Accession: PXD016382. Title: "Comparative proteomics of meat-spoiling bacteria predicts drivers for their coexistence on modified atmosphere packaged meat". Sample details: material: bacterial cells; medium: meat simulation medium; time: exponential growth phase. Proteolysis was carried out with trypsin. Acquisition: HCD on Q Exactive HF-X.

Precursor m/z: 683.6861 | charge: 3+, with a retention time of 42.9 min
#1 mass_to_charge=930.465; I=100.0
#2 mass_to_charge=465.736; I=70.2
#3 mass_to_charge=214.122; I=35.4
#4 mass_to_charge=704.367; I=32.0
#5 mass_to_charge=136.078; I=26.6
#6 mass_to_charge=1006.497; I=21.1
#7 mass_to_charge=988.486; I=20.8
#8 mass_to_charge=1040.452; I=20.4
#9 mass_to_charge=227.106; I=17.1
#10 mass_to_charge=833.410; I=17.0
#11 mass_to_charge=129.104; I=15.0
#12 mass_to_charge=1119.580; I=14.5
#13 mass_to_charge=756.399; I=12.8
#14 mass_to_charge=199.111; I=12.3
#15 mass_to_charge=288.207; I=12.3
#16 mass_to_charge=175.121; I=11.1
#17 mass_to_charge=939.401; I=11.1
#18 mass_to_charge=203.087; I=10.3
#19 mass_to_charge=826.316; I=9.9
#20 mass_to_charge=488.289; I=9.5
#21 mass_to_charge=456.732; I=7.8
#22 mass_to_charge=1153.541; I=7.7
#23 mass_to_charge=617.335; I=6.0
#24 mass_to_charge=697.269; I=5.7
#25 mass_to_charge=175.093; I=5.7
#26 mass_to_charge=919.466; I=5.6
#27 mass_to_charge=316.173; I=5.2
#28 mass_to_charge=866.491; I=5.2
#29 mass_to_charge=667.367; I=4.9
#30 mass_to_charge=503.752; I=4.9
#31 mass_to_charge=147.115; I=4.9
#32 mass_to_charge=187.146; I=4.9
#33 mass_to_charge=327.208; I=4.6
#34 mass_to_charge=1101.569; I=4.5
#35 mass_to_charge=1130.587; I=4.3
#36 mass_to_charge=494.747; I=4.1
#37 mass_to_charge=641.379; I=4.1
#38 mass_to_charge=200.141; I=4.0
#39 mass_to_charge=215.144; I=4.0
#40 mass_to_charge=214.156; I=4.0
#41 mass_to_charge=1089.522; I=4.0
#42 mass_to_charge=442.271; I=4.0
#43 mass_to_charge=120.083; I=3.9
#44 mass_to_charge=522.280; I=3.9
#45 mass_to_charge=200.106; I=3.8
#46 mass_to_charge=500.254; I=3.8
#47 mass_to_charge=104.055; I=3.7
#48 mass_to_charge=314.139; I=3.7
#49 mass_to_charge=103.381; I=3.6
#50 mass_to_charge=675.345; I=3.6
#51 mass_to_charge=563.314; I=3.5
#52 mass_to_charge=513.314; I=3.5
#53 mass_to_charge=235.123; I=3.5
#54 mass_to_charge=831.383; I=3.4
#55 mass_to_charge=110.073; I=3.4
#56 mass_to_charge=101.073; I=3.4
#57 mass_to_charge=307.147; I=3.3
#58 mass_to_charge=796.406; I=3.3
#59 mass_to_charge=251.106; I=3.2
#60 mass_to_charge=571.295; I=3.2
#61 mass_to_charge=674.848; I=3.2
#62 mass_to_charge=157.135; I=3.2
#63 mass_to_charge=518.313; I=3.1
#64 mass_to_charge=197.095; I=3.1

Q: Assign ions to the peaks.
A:
175.121 y1+ +R
288.207 y2+ +L
488.289 y4+ +AE
617.335 y5+ +E
704.367 y6+ +S
833.410 y7+ +E
930.465 y8+ +P
465.736 y8++
522.280 y9++ +L
1130.587 y10+ +S
442.271 b4+
513.314 b5+ +A
756.399 b7+ +QD
919.466 b8+ +Y
1006.497 b9+ +S
503.752 b9++
1119.580 b10+ +L
456.732 y8-H2O++
988.486 b9-H2O+
494.747 b9-H2O++
1101.569 b10-H2O+
199.111 int(PE-CO)
200.106 int(AQ)
227.106 int(PE)
251.106 int(YS)
314.139 int(PES)
101.073 imm. Q
136.078 imm. Y

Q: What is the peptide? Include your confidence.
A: KIAEAQDYSLPESEAELR [99%]

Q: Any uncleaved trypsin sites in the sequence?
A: The enzyme failed to cut after K1, giving a count of 1.

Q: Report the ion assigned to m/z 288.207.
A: The annotation at m/z 288.207 is y2+, which stands for the last 2 residues (LR), charge 1+.

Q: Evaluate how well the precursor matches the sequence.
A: The theoretical value, m/z 683.6760, yields a relative error of +14.8 ppm.

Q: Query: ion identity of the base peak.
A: The peak at m/z 930.465 comes from y8+, that is, the last 8 residues (PESEAELR), charge 1+.